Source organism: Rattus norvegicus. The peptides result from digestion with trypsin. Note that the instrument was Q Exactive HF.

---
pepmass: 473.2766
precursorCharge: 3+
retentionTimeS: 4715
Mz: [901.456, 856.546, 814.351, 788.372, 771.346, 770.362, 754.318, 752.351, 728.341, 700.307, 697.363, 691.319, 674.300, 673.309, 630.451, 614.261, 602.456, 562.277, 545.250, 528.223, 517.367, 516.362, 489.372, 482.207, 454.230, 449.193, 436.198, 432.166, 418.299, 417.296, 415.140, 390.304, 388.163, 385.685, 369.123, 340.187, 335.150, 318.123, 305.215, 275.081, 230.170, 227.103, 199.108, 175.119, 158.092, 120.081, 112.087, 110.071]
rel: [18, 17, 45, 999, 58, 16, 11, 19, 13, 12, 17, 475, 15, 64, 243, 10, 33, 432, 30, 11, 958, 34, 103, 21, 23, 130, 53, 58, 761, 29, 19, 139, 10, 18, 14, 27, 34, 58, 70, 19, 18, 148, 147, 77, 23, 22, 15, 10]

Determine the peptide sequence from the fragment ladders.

At charge 3+, a precursor m/z of 473.2766 gives a neutral mass of 1416.808 Da.

The y series is read from the C-terminus and starts from water plus a proton (19.018):
y1 175.119: +156.101 = R
y2 335.150: +160.031 = C(+57.02)
y3 449.193: +114.043 = N
y4 562.277: +113.084 = L/I
y5 691.319: +129.042 = E
y6 788.372: +97.053 = P
y7 901.456: +113.084 = L/I
From the last y ion to the intact peptide (MH+): 516.36 = possibly L/I + V, after taking off the terminal +304.21

b ions: N-terminus first, starting mass one proton (1.007):
b1 418.299: +417.292 = L/I with the terminal +304.21
b2 517.367: +99.068 = V
b3 630.451: +113.084 = L/I
b5 856.546: +226.095 = possibly E + P

The matching peptide is (+304.21)-LVLPELNC(+57.02)R; 1416.808 Da is its calculated mass. The ladders do not distinguish L from I.

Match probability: 99%
Peak identities:
112.087  immonium R-NH3
158.092  y1-NH3+
175.119  y1+
199.108  internal PE-CO
227.103  internal PE
275.081  internal NC(+57.02)
305.215  cleaved tag
318.123  y2-NH3+
335.150  y2+
340.187  internal LPE
385.685  y6-H2O++
388.163  internal LNC(+57.02)
390.304  a1+
418.299  b1+
432.166  y3-NH3+
449.193  y3+
454.230  internal PELN
489.372  a2+
517.367  b2+
545.250  y4-NH3+
562.277  y4+
602.456  a3+
614.261  internal PELNC(+57.02)
630.451  b3+
673.309  y5-H2O+
691.319  y5+
770.362  y6-H2O+
771.346  y6-NH3+
788.372  y6+
856.546  b5+
901.456  y7+